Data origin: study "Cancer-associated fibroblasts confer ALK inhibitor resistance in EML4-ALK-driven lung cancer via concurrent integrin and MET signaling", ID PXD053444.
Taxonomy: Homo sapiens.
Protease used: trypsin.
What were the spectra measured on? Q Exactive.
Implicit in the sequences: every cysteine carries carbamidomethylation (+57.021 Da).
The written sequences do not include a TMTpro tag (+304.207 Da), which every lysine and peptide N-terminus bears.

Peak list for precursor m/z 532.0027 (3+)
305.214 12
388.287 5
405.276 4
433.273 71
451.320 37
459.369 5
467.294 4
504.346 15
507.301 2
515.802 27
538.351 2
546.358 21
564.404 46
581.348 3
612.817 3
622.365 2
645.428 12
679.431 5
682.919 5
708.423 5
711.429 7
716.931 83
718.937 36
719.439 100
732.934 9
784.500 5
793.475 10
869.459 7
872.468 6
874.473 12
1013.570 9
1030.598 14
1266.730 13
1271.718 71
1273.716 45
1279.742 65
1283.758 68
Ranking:
  QIVRNDIK [0.99]
Modified residues: only the fixed ones
Explained intensity: 32%
Backbone bonds with an ion: 7 of 7
From protein: Serrate RNA effector molecule homolog (SRRT, Q9BXP5)
Protein's organism: Homo sapiens
Neutral mass: 1592.986 Da
Identified fragments: whole tag at 305.214, a1 at 405.276, b1 at 433.273, y1 at 451.320, b6(2+) at 515.802, b2 at 546.358, y2 at 564.404, b3 at 645.428, y3 at 679.431, b4-NH3 at 784.500, y4 at 793.475, b6-NH3 at 1013.570, b6 at 1030.598